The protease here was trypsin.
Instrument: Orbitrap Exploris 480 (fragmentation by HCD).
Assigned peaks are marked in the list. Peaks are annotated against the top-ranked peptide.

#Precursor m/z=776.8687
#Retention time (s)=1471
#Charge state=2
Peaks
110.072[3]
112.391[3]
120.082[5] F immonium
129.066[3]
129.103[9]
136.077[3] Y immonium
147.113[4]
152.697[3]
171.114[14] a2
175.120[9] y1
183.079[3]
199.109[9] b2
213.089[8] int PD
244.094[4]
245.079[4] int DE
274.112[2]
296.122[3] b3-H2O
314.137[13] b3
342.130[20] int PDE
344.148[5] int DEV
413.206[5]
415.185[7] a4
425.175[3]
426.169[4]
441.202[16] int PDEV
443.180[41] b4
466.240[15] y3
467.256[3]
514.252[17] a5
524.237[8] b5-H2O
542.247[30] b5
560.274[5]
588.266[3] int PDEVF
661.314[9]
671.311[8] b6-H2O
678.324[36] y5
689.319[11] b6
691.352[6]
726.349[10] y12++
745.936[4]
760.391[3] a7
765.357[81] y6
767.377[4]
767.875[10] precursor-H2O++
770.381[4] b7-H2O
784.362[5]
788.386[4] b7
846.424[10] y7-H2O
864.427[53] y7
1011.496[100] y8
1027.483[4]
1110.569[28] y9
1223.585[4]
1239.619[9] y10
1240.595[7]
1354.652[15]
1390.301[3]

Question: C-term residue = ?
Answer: R, that is, arginine.

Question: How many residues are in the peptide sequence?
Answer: Peptide length = 13 residues.

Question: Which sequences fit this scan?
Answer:
1. TPDEVFVSPDYQR: 90%

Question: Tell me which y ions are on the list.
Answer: y1, y3, y5, y6, y7, y8, y9, y10 and y12.

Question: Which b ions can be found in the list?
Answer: b2, b3, b4, b5, b6 and b7.

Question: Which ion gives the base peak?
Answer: Ion: y8. m/z: 1011.496. Corresponds to the last 8 residues (FVSPDYQR), charge 1+.

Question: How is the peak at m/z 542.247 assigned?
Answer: The ion b5 gives the peak at m/z 542.247; it corresponds to the first 5 residues (TPDEV), charge 1+.